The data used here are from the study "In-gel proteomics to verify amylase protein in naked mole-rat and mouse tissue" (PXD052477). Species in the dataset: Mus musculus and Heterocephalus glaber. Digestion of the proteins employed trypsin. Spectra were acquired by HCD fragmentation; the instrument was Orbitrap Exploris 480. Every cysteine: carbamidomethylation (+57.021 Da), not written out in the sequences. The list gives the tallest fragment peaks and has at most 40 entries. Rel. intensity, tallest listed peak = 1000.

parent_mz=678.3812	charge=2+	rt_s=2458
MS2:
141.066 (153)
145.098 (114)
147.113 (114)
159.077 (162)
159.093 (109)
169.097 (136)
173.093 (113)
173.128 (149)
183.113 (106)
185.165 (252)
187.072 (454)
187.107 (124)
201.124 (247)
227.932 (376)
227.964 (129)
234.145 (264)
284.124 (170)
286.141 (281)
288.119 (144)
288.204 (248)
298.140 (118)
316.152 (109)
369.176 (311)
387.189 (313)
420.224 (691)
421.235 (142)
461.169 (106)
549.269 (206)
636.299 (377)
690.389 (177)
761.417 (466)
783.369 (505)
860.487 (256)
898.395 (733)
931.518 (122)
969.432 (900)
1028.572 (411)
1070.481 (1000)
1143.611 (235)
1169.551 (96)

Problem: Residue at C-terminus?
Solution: Arginine [R].

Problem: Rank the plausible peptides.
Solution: VIDPAVATSVDLR - 0.99

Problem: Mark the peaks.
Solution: 185.17 is a2, 288.20 is y2, 690.39 is y6, 761.42 is y7, 860.49 is y8, 931.52 is y9, 1028.57 is y10, 1143.61 is y11